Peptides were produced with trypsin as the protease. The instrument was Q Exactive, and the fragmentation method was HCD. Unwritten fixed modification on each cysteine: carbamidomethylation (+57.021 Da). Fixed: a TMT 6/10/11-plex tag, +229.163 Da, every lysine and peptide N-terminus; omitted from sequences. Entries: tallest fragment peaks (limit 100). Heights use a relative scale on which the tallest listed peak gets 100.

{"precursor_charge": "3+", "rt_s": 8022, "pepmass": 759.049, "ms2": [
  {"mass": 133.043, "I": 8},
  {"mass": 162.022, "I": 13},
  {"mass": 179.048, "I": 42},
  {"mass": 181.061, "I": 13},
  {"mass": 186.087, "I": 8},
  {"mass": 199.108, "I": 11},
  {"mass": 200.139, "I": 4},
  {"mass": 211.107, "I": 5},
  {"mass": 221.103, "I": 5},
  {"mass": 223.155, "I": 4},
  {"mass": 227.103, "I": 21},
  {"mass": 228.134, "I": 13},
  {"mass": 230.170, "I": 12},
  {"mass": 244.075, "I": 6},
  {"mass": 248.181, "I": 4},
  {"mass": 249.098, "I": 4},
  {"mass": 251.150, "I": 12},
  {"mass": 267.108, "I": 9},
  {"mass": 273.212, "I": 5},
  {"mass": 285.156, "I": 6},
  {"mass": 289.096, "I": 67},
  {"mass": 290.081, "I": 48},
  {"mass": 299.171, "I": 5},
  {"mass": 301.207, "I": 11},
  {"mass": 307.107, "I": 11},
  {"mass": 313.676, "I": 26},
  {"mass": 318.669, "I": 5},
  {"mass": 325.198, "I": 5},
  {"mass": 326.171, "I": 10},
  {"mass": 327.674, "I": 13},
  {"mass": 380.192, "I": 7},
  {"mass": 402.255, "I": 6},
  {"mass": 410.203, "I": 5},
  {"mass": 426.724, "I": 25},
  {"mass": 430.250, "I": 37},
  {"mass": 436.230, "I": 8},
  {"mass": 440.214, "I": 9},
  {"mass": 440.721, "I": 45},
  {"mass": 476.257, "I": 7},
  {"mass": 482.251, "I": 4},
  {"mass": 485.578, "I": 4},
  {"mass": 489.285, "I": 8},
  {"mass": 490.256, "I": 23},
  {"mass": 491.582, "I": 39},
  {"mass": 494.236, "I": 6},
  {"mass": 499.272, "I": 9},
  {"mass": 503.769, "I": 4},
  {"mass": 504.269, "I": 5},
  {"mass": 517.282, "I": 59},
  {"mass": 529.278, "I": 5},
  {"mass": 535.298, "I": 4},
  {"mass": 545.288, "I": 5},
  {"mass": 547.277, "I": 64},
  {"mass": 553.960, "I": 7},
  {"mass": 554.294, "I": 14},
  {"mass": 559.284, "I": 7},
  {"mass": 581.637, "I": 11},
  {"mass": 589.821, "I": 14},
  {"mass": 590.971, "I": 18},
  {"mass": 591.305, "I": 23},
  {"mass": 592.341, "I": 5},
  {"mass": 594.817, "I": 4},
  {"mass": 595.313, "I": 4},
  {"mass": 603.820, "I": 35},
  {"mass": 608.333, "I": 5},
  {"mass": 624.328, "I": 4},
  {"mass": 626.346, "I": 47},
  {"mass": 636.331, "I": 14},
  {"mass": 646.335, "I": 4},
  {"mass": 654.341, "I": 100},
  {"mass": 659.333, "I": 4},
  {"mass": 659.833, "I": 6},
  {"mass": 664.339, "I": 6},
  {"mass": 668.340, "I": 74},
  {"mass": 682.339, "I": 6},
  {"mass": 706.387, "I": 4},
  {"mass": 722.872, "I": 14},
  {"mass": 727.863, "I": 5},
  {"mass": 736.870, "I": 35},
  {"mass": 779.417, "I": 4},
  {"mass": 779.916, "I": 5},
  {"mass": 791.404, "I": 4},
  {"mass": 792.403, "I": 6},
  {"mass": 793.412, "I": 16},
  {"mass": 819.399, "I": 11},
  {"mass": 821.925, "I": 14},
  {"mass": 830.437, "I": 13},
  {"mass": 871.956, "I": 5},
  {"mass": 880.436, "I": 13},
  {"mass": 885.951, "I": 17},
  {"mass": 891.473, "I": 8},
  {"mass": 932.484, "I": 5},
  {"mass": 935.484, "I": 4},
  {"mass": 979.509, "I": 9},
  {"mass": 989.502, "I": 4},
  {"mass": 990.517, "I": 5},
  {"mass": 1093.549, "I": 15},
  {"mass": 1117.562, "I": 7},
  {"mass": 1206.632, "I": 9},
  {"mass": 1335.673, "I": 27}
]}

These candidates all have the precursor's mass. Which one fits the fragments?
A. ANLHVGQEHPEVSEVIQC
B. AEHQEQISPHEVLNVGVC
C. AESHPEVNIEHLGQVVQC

C, that is, AESHPEVNIEHLGQVVQC. How many b and y ions match? 4 for A, 3 for B and 22 for C.

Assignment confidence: 0.99
Ion assignments: 654.341 -> b4; 668.340 -> b10^2; 289.096 -> y2-H2O; 547.277 -> b8^2; 517.282 -> b3; 290.081 -> y2-NH3; 626.346 -> a4; 440.721 -> b6^2; 179.048 -> y1; 430.250 -> b2; 603.820 -> b9^2; 736.870 -> b11^2; 1335.673 -> b10; 490.256 -> b7^2; 227.103 -> int. PE; 885.951 -> b14^2; 793.412 -> b12^2; 1093.549 -> b8; 636.331 -> b4-H2O; 821.925 -> b13^2; 327.674 -> b4^2; 880.436 -> b6; 228.134 -> int. NI; 251.150 -> int. HL; 230.170 -> cleaved tag; 301.207 -> b1; 307.107 -> y2; 199.108 -> int. PE-CO; 326.171 -> int. PEV; 499.272 -> b3-H2O; 440.214 -> int. PEVN; 1206.632 -> b9; 267.108 -> int. EH; 979.509 -> b7; 186.087 -> int. GQ; 436.230 -> int. HLGQ; 489.285 -> a3; 133.043 -> imm C(cam); 380.192 -> int. IEH; 402.255 -> a2; 682.339 -> int. PEVNIE; 659.833 -> b10-NH3^2; 494.236 -> int. NIEH; 285.156 -> int. GQV; 273.212 -> a1; 299.171 -> int. LGQ; 318.669 -> b4-H2O^2; 727.863 -> b11-H2O^2; 249.098 -> int. EH-H2O; 935.484 -> b15^2; 659.333 -> b10-H2O^2; 223.155 -> int. HL-CO; 594.817 -> b9-H2O^2; 200.139 -> int. NI-CO